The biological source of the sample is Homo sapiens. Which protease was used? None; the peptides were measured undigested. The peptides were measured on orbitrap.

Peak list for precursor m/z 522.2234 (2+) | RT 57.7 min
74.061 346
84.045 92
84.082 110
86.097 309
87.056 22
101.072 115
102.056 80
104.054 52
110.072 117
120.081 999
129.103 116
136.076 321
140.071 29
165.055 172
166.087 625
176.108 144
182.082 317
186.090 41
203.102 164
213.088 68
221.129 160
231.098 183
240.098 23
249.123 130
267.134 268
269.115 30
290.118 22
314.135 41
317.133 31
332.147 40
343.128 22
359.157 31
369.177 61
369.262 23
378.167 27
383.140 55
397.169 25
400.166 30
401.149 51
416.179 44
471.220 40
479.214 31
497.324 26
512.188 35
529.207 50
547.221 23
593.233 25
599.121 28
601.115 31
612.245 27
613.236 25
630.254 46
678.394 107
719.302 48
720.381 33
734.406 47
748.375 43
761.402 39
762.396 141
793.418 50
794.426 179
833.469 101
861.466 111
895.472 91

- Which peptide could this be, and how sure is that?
  TEQGMTETF, almost certain

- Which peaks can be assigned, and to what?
  y1 166.087; y2 267.134; b2 231.098; b3 359.157; b4 416.179; b5 547.221; y2-H2O 249.123; y3-H2O 378.167; y4-H2O 479.214; b2-H2O 213.088; b5-H2O 529.207; b6-H2O 630.254; a1 74.061; a2 203.102; internal-QG 186.090; internal-GMT 290.118; internal-TET-H2O 314.135; internal-TET 332.147; imm(E-H2O) 84.045; imm(Q) 101.072; imm(E) 102.056; imm(M) 104.054; imm(F) 120.081